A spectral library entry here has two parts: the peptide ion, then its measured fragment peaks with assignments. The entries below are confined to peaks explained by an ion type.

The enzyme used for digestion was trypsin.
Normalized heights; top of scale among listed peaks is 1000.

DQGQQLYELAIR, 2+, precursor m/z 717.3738
mz[136.0755] = 213 = imm(Y)
mz[175.1188] = 751 = y1+
mz[186.0879] = 308 = int(QG)
mz[227.0657] = 393 = b2-NH3+
mz[242.1491] = 133 = int(QL)
mz[244.0929] = 1000 = b2+
mz[288.2026] = 286 = y2+
mz[301.1147] = 219 = b3+
mz[314.1456] = 213 = int(QGQ)
mz[359.2410] = 325 = y3+
mz[472.3241] = 536 = y4+
mz[494.7784] = 142 = y8-NH3++
mz[601.3682] = 305 = y5+
mz[764.4293] = 854 = y6+
mz[877.5156] = 880 = y7+
mz[1005.5788] = 862 = y8+
mz[1133.6211] = 172 = y9+
mz[1190.6517] = 833 = y10+
Probability correct: 0.99

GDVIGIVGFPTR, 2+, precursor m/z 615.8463
mz[120.0810] = 324 = imm(F)
mz[129.1019] = 46 = int(VG-CO)
mz[143.1179] = 63 = int(IG-CO)
mz[145.0607] = 76 = a2+
mz[157.0967] = 43 = int(VG)
mz[158.0920] = 37 = y1-NH3+
mz[171.1125] = 92 = int(IG)
mz[173.0554] = 64 = b2+
mz[175.1189] = 270 = y1+
mz[177.1022] = 113 = int(GF-CO)
mz[185.1646] = 142 = int(VI-CO)
mz[199.1077] = 41 = int(PT)
mz[205.0973] = 98 = int(GF)
mz[213.1596] = 74 = int(VI)
mz[244.1292] = 108 = a3+
mz[270.1812] = 66 = int(VIG)
mz[272.1237] = 453 = b3+
mz[284.1974] = 41 = int(IGI)
mz[327.2035] = 37 = int(GIVG)
mz[356.1922] = 285 = y3-NH3+
mz[373.2191] = 167 = y3+
mz[383.2656] = 87 = int(VIGI)
mz[385.2084] = 59 = b4+
mz[414.2375] = 60 = a5+
mz[424.2193] = 41 = b5-H2O+
mz[442.2292] = 102 = b5+
mz[503.2654] = 48 = y4-NH3+
mz[520.2880] = 115 = y4+
mz[577.3091] = 539 = y5+
mz[676.3770] = 538 = y6+
mz[789.4618] = 180 = y7+
mz[846.4822] = 1000 = y8+
mz[959.5637] = 167 = y9+
Probability correct: 0.99

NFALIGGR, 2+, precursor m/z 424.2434
mz[120.0812] = 663 = imm(F)
mz[157.1336] = 51 = int(AL-CO)
mz[158.0926] = 164 = y1-NH3+
mz[175.1193] = 334 = y1+
mz[185.1285] = 45 = int(AL)
mz[232.1400] = 45 = y2+
mz[234.1237] = 702 = a2+
mz[245.0928] = 91 = b2-NH3+
mz[262.1187] = 392 = b2+
mz[272.1356] = 208 = y3-NH3+
mz[289.1622] = 355 = y3+
mz[315.1450] = 54 = b3-H2O+
mz[316.1284] = 89 = b3-NH3+
mz[333.1562] = 273 = b3+
mz[385.2200] = 132 = y4-NH3+
mz[402.2462] = 467 = y4+
mz[515.3317] = 532 = y5+
mz[586.3687] = 1000 = y6+
Probability correct: 0.99